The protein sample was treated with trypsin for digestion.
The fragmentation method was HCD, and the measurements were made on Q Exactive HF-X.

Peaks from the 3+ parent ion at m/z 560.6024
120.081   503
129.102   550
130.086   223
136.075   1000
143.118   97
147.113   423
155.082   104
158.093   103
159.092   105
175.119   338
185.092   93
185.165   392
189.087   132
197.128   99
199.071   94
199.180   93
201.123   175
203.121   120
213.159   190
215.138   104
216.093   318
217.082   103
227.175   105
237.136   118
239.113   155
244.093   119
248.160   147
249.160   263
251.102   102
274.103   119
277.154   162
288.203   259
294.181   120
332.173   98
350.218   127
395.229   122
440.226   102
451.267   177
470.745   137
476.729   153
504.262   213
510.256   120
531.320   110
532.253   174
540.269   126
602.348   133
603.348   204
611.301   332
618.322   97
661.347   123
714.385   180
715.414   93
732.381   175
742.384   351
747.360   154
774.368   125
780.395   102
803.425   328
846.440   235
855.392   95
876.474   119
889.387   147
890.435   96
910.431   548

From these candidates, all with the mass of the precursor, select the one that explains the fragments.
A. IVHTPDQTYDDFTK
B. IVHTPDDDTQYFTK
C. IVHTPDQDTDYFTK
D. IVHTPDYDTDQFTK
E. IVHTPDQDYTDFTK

E = IVHTPDQDYTDFTK. In terms of matched b and y ions, the counts are 9 for A, 7 for B, 9 for C, 7 for D and 11 for E.

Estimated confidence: very high, 99%
Peak labels: 120.081 Imm-F, 129.102 y1-H2O, 130.086 y1-NH3, 136.075 Imm-Y, 147.113 y1, 185.165 a2, 213.159 b2, 248.160 y2, 332.173 b6²⁺, 350.218 b3, 395.229 y3, 451.267 b4, 510.256 y4, 611.301 y5, 774.368 y6, 889.387 y7